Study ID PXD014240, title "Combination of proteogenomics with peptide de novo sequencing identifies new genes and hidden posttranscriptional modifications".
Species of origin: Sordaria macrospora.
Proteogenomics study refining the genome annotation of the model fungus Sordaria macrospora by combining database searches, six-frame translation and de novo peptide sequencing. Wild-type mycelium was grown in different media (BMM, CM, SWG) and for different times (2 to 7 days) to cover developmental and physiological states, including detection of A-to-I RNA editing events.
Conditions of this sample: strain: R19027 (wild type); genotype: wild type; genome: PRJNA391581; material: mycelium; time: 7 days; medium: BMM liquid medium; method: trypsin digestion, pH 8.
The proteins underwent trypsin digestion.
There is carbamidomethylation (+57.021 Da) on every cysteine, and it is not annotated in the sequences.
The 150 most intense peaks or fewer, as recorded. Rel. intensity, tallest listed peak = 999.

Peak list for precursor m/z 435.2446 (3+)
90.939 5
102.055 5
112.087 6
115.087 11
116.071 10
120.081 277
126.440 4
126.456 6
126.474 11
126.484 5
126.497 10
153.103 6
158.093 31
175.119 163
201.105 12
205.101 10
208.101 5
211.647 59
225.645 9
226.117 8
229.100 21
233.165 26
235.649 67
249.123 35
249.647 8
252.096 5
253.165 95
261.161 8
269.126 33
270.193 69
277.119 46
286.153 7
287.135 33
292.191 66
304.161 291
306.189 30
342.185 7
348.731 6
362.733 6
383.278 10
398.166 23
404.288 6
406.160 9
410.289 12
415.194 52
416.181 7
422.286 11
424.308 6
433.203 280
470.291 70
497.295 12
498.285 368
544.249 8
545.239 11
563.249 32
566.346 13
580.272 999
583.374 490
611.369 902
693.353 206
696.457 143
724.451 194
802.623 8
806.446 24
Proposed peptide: LRPMLIFEER (almost certain, 99%)
Theoretical neutral mass: 1302.7118 Da | Share of listed intensity explained: 92% | Backbone bonds with an ion: 7 of 9 | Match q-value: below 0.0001 | Species: Sordaria macrospora | Residues the ladder does not order: L1-R2, P3-M4
Annotation: {"102.055": "immonium E", "112.087": "immonium R-NH3", "120.081": "immonium F", "158.093": "y1-NH3", "175.119": "y1", "201.105": "int(PM-CO)", "208.101": "y3-H2O++", "229.100": "int(PM)", "233.165": "int(IF-CO)", "249.123": "int(FE-CO)", "249.647": "b4++", "253.165": "b2-NH3", "261.161": "int(IF)", "270.193": "b2", "277.119": "int(FE)", "286.153": "y2-H2O", "287.135": "y2-NH3", "304.161": "y2", "306.189": "b5++", "342.185": "int(PML)", "362.733": "b6++", "406.160": "int(FEE)", "415.194": "y3-H2O", "416.181": "y3-NH3", "433.203": "y3", "470.291": "a4", "498.285": "b4", "563.249": "y4-NH3", "580.272": "y4", "583.374": "a5", "611.369": "b5", "693.353": "y5", "696.457": "a6", "724.451": "b6", "806.446": "y6"}